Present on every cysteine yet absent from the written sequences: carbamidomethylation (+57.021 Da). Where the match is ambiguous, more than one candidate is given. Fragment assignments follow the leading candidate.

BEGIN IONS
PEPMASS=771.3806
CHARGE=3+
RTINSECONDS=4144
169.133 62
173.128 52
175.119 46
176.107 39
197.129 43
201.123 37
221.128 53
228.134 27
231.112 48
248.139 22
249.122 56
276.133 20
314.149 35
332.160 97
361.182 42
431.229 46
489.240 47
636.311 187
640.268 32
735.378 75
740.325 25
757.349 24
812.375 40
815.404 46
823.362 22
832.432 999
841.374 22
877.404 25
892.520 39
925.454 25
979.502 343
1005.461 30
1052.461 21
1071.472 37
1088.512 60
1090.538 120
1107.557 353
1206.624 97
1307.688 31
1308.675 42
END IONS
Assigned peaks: 169.133: internal-PV-CO, 173.128: internal-TV-CO, 175.119: y1, 197.129: internal-PV, 201.123: internal-TV, 221.128: a2, 228.134: internal-VQ, 231.112: b2-H2O, 248.139: internal-QF-CO, 249.122: b2, 276.133: internal-QF, 332.160: b3-H2O, 361.182: y3, 431.229: b4-H2O, 489.240: y4, 636.311: y5, 735.378: y6, 815.404: y7-NH3, 832.432: y7, 877.404: b8, 979.502: y8, 1005.461: b9, 1090.538: y9-NH3, 1107.557: y9, 1206.624: y10
Possible identities:
1. FTTVADNQQTVQFPVFQGER (secure)
PTMs: none
Molecular formula: C103H154N28O33
Monoisotopic mass: 2311.1233 Da
Intensity explained: 86%
Cleavages seen: 12 of 19
From protein: non-chaperonin molecular chaperone ATPase (SMACR_04972, A0A8S8ZGD3)
Residues: 518-537
Protein's organism: Sordaria macrospora
Cleavage: one end was not made by the enzyme
Residues whose order the peaks leave open: F1-T2, T3-Q8, G18-E19

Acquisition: The sample analysed here came from Sordaria macrospora. Recorded for this sample: strain: R19027 (wild type); genotype: wild type; genome: PRJNA391581; material: mycelium; time: 7 days; medium: BMM liquid medium; method: trypsin digestion, pH 8. Enzyme used for proteolysis: trypsin.